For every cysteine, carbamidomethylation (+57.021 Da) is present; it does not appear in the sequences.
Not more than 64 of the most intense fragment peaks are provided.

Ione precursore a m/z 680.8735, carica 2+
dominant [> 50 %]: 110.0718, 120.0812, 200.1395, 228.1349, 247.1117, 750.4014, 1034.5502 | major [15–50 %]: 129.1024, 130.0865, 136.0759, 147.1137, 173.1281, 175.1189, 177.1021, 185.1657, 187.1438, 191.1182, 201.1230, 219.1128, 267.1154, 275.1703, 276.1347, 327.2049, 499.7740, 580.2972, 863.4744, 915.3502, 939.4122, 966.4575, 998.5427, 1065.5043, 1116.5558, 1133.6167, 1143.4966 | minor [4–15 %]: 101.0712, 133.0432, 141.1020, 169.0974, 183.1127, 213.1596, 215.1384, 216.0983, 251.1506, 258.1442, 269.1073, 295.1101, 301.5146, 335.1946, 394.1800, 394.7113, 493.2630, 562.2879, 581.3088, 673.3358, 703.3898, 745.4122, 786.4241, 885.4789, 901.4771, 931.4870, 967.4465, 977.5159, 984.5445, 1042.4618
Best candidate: NLVGNLGISGTTSK - 0.99
PTMs: none | Backbone bonds with an ion: 9 of 13 | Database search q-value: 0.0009 | Observed mass: 1359.732 Da
Annotated peaks: 147.11 is y1, 335.19 is y3, 493.26 is y5, 580.30 is y6, 750.40 is y8, 863.47 is y9, 977.52 is y10, 1034.55 is y11, 1133.62 is y12, 228.13 is b2, 327.20 is b3, 129.10 is y1-H2O, 130.09 is y1-NH3, 562.29 is y6-H2O, 200.14 is a2, 258.14 is int GIS

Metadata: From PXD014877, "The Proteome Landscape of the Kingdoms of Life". Experimental condition: organism: Gallus gallus; fraction: high-pH fraction 7. The proteins had been digested by trypsin. Precursors were fragmented using HCD; instrument: Q Exactive.